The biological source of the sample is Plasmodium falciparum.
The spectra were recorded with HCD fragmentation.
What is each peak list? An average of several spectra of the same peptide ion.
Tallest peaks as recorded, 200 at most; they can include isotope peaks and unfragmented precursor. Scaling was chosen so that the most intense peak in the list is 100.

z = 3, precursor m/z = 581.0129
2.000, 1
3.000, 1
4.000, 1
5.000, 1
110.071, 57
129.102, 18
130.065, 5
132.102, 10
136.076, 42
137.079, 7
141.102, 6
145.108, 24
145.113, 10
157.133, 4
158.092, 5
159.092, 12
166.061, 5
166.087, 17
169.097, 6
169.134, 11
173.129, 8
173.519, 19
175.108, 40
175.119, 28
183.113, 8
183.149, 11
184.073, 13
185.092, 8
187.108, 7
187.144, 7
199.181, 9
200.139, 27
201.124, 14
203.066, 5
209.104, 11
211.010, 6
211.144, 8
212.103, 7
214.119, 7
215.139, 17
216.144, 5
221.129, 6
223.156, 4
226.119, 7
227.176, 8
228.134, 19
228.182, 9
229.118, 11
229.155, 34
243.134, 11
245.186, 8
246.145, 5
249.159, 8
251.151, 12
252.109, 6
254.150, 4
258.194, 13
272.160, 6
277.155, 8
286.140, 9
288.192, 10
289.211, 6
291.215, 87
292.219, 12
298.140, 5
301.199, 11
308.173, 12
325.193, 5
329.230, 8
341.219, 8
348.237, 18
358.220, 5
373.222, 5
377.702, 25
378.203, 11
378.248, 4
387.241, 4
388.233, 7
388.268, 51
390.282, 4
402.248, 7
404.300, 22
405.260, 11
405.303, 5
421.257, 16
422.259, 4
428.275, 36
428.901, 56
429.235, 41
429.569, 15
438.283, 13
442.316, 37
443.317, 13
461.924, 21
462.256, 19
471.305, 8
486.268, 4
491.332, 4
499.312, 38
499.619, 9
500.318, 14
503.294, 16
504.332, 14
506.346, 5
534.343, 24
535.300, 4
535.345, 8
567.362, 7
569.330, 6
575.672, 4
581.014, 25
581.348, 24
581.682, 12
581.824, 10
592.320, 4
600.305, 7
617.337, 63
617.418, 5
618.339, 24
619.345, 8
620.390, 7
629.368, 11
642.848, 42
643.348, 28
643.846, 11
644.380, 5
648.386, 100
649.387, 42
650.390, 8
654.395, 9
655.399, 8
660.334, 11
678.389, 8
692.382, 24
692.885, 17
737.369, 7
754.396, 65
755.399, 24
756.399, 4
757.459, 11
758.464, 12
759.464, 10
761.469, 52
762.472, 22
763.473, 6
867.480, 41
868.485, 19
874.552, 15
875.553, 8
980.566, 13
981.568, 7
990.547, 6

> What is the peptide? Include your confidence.
* (itraq4)-YLLNILLHNNITR (confidence 0.99)

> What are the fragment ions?
175.119  y1
503.294  y4
617.337  y5
754.396  y6
377.702  y6^2
867.480  y7
980.566  y8
308.173  b1
421.257  b2
534.343  b3
648.386  b4
761.469  b5
874.552  b6
158.092  y1-NH3
486.268  y4-NH3
600.305  y5-NH3
737.369  y6-NH3
506.346  a3
620.390  a4
581.014  prec^3
341.219  LLN internal
110.071  imm(H)
136.076  imm(Y)
145.108  cleaved tag
137.079  imm(Y)+i
378.203  y6^2+i
422.259  b2+i
535.345  b3+i
581.348  prec^3+i
581.682  prec^3+2i
618.339  y5+i
619.345  y5+2i
649.387  b4+i
650.390  b4+2i
755.399  y6+i
756.399  y6+2i
762.472  b5+i
763.473  b5+2i
868.485  y7+i
875.553  b6+i
981.568  y8+i